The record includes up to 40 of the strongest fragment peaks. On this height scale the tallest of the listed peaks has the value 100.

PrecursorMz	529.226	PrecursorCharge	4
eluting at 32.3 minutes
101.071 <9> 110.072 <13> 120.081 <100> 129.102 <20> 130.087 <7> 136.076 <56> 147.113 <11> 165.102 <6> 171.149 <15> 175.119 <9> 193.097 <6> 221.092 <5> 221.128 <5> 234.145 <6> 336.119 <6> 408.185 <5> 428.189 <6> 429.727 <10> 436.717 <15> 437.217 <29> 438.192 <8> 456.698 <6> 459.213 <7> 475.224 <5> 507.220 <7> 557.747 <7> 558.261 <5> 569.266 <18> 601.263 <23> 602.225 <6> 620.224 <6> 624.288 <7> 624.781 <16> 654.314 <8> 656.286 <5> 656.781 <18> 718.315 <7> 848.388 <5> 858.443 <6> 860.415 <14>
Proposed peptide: YGDGGSTFQSTTGHC[Carbamidomethyl]VHM[Oxidation]R [near certain]
Modifications: carbamidomethylation on C15 and oxidation on M18
Formula: C86H128N28O31S2
Theoretical neutral mass: 2112.8742 Da
Cleavages seen: 10 of 18
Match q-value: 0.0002
Order taken from the database: Y1-G2, G4-Q9, C15-V16, H17-M18
Labelled peaks: 120.08 [F immonium], 136.08 [Y immonium], 601.26 [y10++], 656.78 [y11-NH3++], 569.27 [y10-CH4SO++], 110.07 [H immonium], 101.07 [Q immonium], 175.12 [y1+], 654.31 [y5-CH4SO+], 557.75 [y9++], 718.32 [y5+], 459.21 [y3+], 507.22 [y8++], 193.10 [a2+], 428.19 [y6++], 456.70 [y7++], 336.12 [b3+], 656.29 [y11-H2O++], 221.09 [b2+], 475.22 [y8-CH4SO++]

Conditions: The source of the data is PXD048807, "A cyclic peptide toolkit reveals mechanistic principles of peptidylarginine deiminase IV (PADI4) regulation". The biological source of the sample is Mus musculus. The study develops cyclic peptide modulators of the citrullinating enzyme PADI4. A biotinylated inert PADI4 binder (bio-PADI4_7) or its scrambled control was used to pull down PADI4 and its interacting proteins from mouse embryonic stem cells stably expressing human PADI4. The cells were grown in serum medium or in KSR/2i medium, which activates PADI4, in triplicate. Conditions of this sample: strain: E14 mouse embryonic stem cells; material: cell lysate; genotype: stable expression of human PADI4; extract: cyclic peptide pull-down. Digest: trypsin. MS2 spectra: HCD, acquired on Q Exactive.